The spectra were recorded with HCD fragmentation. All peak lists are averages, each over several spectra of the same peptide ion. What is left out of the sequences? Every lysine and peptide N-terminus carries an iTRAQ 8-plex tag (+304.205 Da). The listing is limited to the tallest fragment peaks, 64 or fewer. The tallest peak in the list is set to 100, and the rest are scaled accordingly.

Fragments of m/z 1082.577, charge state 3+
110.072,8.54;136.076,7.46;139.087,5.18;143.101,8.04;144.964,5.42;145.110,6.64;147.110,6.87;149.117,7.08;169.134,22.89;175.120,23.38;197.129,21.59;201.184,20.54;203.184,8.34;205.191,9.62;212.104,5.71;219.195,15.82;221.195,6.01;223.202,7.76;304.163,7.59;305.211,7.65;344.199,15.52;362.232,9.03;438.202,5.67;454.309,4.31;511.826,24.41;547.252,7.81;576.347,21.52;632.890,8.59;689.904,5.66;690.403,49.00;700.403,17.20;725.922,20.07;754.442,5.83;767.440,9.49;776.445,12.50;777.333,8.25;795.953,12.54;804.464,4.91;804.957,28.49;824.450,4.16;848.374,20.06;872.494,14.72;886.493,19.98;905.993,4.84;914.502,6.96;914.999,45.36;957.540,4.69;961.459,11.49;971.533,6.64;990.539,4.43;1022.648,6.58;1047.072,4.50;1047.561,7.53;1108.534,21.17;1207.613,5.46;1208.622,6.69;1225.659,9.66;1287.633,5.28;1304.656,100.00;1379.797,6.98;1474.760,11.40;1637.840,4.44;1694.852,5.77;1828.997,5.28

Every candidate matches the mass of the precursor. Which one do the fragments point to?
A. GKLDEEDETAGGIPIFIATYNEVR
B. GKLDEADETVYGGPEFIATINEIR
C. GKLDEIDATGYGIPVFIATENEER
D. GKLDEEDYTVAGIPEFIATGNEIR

Choice C (GKLDEIDATGYGIPVFIATENEER).

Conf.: firm
Annotated peaks:
ion	m/z
y11+	1304.656
b7++	690.403
b12++	914.999
b10++	804.957
b4++	511.826
y1+	175.120
int. PV-CO	169.134
int. PV	197.129
b5++	576.347
y9+	1108.534
b8++	725.922
y7+	848.374
b11++	886.493
int. PVF	344.199
b10-H2O++	795.953
b9++	776.445
y8+	961.459
y13+	1474.760
b9-H2O++	767.440
b1+	362.232
b6++	632.890
y6+	777.333
y4+	547.252
cleaved tag	305.211
y2+	304.163
imm(Y)	136.076
b7+	1379.797
y10+ isotope	1208.622
b13++	971.533
b4+	1022.648
y15+	1694.852
y10+	1207.613
y11-NH3+	1287.633
b12+	1828.997
b12-H2O++	905.993
y14+	1637.840
b3++	454.309